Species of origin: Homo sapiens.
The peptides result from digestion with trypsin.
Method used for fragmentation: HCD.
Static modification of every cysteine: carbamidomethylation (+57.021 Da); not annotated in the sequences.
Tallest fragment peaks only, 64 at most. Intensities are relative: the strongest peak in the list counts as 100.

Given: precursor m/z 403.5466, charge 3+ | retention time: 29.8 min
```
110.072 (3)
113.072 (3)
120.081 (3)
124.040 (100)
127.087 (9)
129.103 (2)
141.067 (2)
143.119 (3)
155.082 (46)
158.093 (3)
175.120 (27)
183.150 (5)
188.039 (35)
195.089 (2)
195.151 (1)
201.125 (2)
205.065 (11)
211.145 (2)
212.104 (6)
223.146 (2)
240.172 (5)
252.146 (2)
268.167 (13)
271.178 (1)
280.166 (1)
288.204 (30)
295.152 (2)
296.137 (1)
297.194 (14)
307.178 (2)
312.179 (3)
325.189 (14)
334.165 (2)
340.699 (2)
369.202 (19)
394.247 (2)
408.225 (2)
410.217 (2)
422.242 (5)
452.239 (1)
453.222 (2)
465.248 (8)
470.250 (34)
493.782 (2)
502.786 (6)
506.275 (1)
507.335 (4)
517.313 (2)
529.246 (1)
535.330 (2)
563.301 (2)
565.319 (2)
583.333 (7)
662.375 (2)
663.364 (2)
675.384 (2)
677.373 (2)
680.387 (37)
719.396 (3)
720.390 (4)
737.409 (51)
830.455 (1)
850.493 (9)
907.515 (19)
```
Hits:
1. GM[Oxidation]PGLGPITGHR (0.99)
Monoisotopic mass: 1207.6132 Da; Source protein: Forkhead box protein N4 (FOXN4, Q96NZ1); Residues: 106-117; Species: Homo sapiens; Measured neutral mass: 1207.618 Da; Residues the ladder does not order: G1-M2
Fragment matches: y1 175.120; y2 312.179; y3 369.202; y4 470.250; y5 583.333; y6 680.387; y6^2 340.699; y7 737.409; y8 850.493; y9 907.515; y10^2 502.786; b2 205.065; b6 529.246; y1-NH3 158.093; y2-NH3 295.152; y4-H2O 452.239; y4-NH3 453.222; y5-H2O 565.319; y6-H2O 662.375; y6-NH3 663.364; y7-H2O 719.396; y10-H2O^2 493.782; b2-CH4SO 141.067; b5-CH4SO 408.225; b6-CH4SO 465.248; b8-CH4SO 675.384; PG-CO internal 127.087; PG internal 155.082; PI-CO internal 183.150; GH internal 195.089; PI internal 211.145; PGL internal 268.167; TGH internal 296.137; PGLG internal 325.189; PGLGP internal 422.242; PITGH internal 506.275; PGLGPI internal 535.330; imm. H 110.072